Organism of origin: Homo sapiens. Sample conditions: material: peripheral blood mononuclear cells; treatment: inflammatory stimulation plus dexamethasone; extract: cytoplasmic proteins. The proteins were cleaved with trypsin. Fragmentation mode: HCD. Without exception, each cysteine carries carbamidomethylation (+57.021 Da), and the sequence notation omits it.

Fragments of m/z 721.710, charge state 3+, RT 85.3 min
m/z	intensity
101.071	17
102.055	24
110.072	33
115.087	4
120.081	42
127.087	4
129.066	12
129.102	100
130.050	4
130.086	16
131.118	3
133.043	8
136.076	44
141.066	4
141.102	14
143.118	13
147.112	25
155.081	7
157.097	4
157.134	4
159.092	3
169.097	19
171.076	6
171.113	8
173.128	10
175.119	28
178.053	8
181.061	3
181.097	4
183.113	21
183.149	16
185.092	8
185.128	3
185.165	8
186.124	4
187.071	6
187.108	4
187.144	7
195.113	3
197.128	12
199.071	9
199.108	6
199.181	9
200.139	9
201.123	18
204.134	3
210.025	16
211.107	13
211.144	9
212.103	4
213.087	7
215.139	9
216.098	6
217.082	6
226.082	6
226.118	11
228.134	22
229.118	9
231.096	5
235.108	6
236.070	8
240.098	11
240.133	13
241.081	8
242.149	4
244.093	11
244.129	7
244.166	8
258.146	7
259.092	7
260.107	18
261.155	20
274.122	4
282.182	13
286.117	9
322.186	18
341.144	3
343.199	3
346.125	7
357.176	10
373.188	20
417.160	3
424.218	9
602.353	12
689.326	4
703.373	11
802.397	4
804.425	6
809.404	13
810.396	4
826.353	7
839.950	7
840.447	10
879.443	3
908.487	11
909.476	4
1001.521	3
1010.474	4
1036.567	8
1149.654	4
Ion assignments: y1+ at 147.112 | y2+ at 261.155 | y3+ at 424.218 | y6+ at 809.404 | y7+ at 908.487 | y8+ at 1036.567 | y9+ at 1149.654 | y13++ at 804.425 | y14++ at 839.950 | b2+ at 228.134 | b3+ at 357.176 | y1-H2O+ at 129.102 | y1-NH3+ at 130.086 | y2-NH3+ at 244.129 | b2-NH3+ at 211.107 | a2+ at 200.139 | int. SEE at 346.125 | int. ASEE at 417.160 | immonium Q at 101.071 | immonium E at 102.055 | immonium Y at 136.076 | y14++ M+1 at 840.447
Best candidate: LNEQASEEILKVEQKYNK
How sure: 0.90
Lower-ranked matches: none in contention
Matched intensity: 36%
Bonds covered: 11 of 17
Source protein: Protein SET (SET, Q01105)
Position in protein: 58-75
Taxon: Homo sapiens
Neutral mass: 2162.108 Da